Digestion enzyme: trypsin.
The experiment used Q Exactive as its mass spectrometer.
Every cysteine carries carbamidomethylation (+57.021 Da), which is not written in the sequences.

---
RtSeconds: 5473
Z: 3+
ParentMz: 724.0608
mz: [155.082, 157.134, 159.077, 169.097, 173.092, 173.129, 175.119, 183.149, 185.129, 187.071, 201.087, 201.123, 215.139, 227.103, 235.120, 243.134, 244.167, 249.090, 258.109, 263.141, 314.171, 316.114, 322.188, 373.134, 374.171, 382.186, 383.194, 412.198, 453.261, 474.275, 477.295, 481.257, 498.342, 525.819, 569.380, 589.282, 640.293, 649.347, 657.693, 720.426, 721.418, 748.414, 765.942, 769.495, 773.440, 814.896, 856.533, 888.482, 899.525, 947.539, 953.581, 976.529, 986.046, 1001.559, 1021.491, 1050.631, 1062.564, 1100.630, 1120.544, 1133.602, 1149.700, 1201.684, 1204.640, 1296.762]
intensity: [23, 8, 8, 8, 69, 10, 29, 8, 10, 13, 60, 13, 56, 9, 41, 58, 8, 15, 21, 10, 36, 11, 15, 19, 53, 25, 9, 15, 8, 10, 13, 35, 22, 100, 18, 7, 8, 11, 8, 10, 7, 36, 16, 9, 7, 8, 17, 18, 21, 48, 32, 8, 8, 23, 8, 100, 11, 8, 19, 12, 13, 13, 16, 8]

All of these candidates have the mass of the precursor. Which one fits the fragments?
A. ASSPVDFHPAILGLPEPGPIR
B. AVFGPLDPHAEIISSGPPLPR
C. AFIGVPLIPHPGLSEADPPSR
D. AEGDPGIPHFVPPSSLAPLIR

Answer D: AEGDPGIPHFVPPSSLAPLIR. Matched b and y ions: 2 for A, 1 for B, 2 for C and 18 for D.

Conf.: 99%
Peak assignments: PG internal = 155.082; LA-CO internal = 157.134; EG-CO internal = 159.077; AP internal = 169.097; a2+ = 173.092; SL-CO internal = 173.129; y1+ = 175.119; LA internal = 185.129; EG internal = 187.071; b2+ = 201.087; SL internal = 201.123; PH internal = 235.120; b3+ = 258.109; b4+ = 373.134; PHF internal = 382.186; DPGI internal = 383.194; y9++ = 477.295; PHFV internal = 481.257; y4+ = 498.342; y10++ = 525.819; y5+ = 569.380; b7+ = 640.293; PGIPHF internal = 649.347; y14++ = 765.942; y7+ = 769.495; y8+ = 856.533; y17++ = 899.525; y9+ = 953.581; y10+ = 1050.631; b11+ = 1120.544; y11+ = 1149.700; y12+ = 1296.762